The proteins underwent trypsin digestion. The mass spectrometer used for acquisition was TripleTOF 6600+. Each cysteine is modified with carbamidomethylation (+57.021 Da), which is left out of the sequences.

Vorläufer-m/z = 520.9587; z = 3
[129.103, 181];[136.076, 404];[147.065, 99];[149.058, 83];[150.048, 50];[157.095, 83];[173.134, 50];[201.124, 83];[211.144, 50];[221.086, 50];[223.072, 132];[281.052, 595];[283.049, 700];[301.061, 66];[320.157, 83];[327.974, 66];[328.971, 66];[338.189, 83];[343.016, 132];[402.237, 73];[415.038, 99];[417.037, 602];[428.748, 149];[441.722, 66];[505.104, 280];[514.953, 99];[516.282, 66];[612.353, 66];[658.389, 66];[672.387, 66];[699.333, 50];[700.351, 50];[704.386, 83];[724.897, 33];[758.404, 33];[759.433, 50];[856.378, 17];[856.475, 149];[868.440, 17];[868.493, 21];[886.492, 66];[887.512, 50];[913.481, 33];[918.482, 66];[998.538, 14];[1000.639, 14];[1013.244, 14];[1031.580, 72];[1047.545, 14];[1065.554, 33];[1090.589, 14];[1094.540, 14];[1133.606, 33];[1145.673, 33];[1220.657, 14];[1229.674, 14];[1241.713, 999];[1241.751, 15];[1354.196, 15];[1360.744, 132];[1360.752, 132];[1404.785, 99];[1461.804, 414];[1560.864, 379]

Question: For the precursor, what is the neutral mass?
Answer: 1559.854 Da [(m/z − 1.00728) × 3].

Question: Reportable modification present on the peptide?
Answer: None to report.

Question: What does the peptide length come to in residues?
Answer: The peptide has 14 residues.

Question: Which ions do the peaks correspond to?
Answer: 704.386 [y6] | 402.237 [y7^2+] | 918.482 [y8] | 1031.580 [y9] | 516.282 [y9^2+] | 1241.713 [y11] | 1404.785 [y12] | 1461.804 [y13] | 157.095 [b2] | 320.157 [b3] | 758.404 [b7] | 612.353 [y11-H2O^2+] | 129.103 [a2] | 514.953 [p-H2O^3+] | 1560.864 [p] | 136.076 [Imm-Y]

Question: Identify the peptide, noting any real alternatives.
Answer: VGYPIIDVKEDGKK
Certainty: very strong

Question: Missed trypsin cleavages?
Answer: 2, on the C-terminal side of K9 and K13.

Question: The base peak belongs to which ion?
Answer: What appears at m/z 1241.713 is y11, namely the last 11 residues (PIIDVKEDGKK), charge 1+.

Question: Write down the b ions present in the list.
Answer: b2, b3 and b7.

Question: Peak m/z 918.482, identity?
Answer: The peak at m/z 918.482 belongs to y8, i.e. the last 8 residues (DVKEDGKK), charge 1+.